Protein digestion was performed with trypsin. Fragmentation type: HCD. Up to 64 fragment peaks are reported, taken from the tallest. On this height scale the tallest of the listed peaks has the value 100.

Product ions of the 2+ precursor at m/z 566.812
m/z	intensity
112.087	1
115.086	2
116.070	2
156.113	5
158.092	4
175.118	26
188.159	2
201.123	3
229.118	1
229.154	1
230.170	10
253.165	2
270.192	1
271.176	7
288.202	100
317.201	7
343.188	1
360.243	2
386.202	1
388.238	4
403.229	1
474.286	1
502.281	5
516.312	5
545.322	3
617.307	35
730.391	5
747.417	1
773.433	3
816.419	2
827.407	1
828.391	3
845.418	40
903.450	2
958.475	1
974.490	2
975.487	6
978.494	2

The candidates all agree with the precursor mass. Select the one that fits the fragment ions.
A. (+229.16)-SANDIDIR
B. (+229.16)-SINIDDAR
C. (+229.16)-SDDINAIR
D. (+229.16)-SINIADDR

Choose A, (+229.16)-SANDIDIR. Series b and y, matched ions: 11 for A, 3 for B, 5 for C and 3 for D.

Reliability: 99%
Ion assignments: 112.087 = imm(R-NH3), 158.092 = y1-NH3, 175.118 = y1, 201.123 = internal DI-CO, 229.118 = internal DI, 230.170 = intact tag, 270.192 = y2-H2O, 271.176 = y2-NH3, 288.202 = y2, 317.201 = b1, 360.243 = a2, 386.202 = y3-NH3, 388.238 = b2, 403.229 = y3, 474.286 = a3, 502.281 = b3, 516.312 = y4, 617.307 = b4, 730.391 = b5, 816.419 = y7, 827.407 = b6-H2O, 828.391 = b6-NH3, 845.418 = b6